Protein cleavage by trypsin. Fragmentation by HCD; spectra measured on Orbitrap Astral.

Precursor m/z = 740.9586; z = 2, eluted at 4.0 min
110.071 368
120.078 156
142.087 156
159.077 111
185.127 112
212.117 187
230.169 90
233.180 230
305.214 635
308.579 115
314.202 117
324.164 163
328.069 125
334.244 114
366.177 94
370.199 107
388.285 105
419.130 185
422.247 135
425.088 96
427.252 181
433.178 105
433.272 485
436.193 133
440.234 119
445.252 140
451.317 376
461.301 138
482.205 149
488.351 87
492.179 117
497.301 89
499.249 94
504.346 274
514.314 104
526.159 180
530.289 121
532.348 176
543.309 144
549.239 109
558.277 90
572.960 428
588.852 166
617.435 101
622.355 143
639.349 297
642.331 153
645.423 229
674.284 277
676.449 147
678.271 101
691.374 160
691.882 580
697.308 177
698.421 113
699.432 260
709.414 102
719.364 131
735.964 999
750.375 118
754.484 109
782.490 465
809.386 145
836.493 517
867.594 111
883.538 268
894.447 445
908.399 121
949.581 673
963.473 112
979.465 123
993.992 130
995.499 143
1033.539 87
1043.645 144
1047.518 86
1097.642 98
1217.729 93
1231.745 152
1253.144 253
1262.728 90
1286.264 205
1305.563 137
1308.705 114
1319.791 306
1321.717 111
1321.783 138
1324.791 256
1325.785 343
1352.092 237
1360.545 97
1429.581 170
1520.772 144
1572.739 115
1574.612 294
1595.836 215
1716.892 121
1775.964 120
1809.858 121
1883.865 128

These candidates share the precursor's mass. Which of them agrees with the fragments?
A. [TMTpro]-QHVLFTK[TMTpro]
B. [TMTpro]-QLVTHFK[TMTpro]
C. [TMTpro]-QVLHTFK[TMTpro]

(C)
The counts of b and y ions that match are 4 for A, 5 for B and 9 for C.

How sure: firm, 98%
Peak identities: {"y1": 451.317, "y3": 699.432, "y4": 836.493, "y5": 949.581, "b1": 433.272, "b2": 532.348, "b3": 645.423, "b4": 782.490, "b5": 883.538, "a2": 504.346, "a3": 617.435, "a4": 754.484, "imm. H": 110.071, "cleaved tag": 305.214}